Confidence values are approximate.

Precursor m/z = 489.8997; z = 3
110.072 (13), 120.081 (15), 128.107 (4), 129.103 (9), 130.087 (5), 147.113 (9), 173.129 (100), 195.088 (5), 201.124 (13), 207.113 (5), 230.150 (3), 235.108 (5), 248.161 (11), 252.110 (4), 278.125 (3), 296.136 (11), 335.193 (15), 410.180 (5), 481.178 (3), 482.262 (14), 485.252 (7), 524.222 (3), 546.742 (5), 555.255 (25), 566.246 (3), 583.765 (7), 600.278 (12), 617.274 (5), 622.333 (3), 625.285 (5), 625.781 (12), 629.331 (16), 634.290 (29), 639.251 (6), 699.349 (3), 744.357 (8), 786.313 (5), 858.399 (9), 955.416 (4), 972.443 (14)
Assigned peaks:
* 147.113 = y1+
* 248.161 = y2+
* 335.193 = y3+
* 482.262 = y4+
* 629.331 = y5+
* 744.357 = y6+
* 858.399 = y7+
* 972.443 = y8+
* 555.255 = y9++
* 583.765 = y10++
* 634.290 = y11++
* 201.124 = b2+
* 129.103 = y1-H2O+
* 130.087 = y1-NH3+
* 230.150 = y2-H2O+
* 955.416 = y8-NH3+
* 546.742 = y9-NH3++
* 625.285 = y11-H2O++
* 625.781 = y11-NH3++
* 173.129 = a2+
* 195.088 = GH internal
* 207.113 = FS-CO internal
* 235.108 = FS internal
* 252.110 = HN internal
* 278.125 = TGH-H2O internal
* 296.136 = TGH internal
* 410.180 = TGHN internal
* 481.178 = HNNN(deam) internal
* 110.072 = H immonium
* 120.081 = F immonium
Potential peptides:
  SLTGHNNN(deam)FFSTK	probable, 95%
PTMs: deamidation on N8 | Monoisotopic mass: 1466.6790 Da | Error: -1.2 ppm | Intensity explained: 88% | Protein: Ficolin-1 (FCN1, O00602) | Residues the ladder does not order: S1-L2

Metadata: The material is from Homo sapiens. Note that fragmentation was by HCD.